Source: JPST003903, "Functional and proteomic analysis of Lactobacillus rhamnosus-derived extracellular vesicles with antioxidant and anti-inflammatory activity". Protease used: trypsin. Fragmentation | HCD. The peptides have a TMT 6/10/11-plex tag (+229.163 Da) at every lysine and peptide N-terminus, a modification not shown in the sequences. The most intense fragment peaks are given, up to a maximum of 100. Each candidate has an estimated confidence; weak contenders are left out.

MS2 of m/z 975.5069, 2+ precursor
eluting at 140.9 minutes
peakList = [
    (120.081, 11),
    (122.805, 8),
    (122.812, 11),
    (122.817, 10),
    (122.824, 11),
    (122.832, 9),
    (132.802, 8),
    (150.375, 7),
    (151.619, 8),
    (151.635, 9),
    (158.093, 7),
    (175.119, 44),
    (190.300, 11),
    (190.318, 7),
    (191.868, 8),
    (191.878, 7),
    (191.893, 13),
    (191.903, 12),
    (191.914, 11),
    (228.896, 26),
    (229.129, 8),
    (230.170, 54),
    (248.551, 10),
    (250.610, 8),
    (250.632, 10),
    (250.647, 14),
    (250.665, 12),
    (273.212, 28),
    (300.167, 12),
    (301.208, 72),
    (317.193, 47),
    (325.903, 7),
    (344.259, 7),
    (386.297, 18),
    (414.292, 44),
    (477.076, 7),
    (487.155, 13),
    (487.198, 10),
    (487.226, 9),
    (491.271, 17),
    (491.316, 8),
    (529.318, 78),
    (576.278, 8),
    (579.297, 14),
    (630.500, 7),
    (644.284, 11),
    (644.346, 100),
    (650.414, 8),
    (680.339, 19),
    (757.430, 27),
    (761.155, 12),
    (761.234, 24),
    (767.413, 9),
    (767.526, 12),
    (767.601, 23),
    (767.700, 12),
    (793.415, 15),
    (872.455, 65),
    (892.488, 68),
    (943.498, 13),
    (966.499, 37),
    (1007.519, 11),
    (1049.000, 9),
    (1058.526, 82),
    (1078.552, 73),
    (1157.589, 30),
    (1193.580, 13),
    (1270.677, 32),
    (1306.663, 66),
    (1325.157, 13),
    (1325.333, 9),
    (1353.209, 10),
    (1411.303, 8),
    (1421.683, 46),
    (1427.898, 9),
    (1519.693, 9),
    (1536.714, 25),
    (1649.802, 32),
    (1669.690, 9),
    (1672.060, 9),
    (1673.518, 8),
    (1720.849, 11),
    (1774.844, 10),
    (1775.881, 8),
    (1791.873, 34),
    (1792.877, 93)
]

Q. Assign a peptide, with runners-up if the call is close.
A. AIDDLDADVISFEAAR
Certainty: 99%

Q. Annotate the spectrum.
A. y1 = 175.119, y3 = 317.193, y6 = 680.339, y7 = 793.415, y8 = 892.488, y9 = 1007.519, y10 = 1078.552, y11 = 1193.580, y12 = 1306.663, y13 = 1421.683, y14 = 1536.714, y15 = 1649.802, b1 = 301.208, b2 = 414.292, b3 = 529.318, b4 = 644.346, b5 = 757.430, b6 = 872.455, b7 = 943.498, b8 = 1058.526, b9 = 1157.589, b10 = 1270.677, b15 = 1775.881, y1-NH3 = 158.093, y2-NH3 = 229.129, y3-NH3 = 300.167, y5-NH3 = 576.278, y14-NH3 = 1519.693, a1 = 273.212, a2 = 386.297, prec-H2O++ = 966.499, Imm-F = 120.081, intact tag = 230.170

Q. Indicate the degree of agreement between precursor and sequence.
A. Expected m/z 975.5045; deviation +2.4 ppm.